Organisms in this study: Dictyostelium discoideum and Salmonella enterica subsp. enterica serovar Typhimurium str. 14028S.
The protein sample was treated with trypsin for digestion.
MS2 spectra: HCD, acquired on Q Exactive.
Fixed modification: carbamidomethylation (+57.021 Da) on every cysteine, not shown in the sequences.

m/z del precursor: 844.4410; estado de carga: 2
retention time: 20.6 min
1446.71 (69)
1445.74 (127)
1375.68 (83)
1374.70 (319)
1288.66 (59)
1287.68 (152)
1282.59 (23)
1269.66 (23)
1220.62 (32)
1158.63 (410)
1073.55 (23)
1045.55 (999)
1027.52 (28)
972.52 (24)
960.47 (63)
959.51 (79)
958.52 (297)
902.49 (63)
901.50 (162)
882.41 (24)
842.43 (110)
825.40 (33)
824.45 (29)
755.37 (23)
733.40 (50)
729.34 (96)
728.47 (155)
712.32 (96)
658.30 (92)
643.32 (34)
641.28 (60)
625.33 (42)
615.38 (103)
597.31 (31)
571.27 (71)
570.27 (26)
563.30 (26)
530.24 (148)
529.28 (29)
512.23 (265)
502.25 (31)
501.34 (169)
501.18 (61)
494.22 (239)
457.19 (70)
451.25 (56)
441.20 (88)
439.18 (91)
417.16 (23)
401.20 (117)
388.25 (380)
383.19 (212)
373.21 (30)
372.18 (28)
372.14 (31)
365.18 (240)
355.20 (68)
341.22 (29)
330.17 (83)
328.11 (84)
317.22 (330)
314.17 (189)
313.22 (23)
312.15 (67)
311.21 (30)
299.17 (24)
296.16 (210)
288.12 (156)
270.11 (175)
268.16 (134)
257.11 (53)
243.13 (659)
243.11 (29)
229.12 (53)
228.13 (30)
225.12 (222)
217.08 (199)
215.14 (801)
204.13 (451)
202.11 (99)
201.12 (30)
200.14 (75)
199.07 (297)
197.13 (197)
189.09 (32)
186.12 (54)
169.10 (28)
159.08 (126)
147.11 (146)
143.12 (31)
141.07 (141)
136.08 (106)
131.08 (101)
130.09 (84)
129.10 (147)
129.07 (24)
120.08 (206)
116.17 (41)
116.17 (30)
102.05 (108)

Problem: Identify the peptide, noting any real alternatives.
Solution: ELASEISDDLNLALGK (99%)

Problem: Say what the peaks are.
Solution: {"102.05": "a1", "129.10": "y1-H2O", "130.09": "y1-NH3", "131.08": "AS-CO internal", "141.07": "AS-H2O internal", "147.11": "y1", "159.08": "AS internal", "186.12": "y2-H2O", "189.09": "SE-CO internal", "199.07": "SE-H2O internal", "200.14": "LN-CO internal", "201.12": "IS internal", "204.13": "y2", "215.14": "a2", "217.08": "SE internal", "225.12": "b2-H2O", "228.13": "LN internal", "229.12": "DL internal", "243.13": "b2", "270.11": "ASE-H2O internal", "288.12": "ASE internal", "296.16": "b3-H2O", "312.15": "SEI-H2O internal", "314.17": "b3", "317.22": "y3", "330.17": "SEI internal", "341.22": "LNL internal", "373.21": "a4", "383.19": "b4-H2O", "388.25": "y4", "401.20": "b4", "501.34": "y5", "502.25": "a5", "512.23": "b5-H2O", "530.24": "b5", "615.38": "y6", "643.32": "b6", "728.47": "y7", "958.52": "y9", "1045.55": "y10", "1158.63": "y11", "1269.66": "y12-H2O", "1287.68": "y12", "1374.70": "y13", "1445.74": "y14"}

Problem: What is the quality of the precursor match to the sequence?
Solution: Calculation gives m/z 844.4411, hence an error of -0.1 ppm.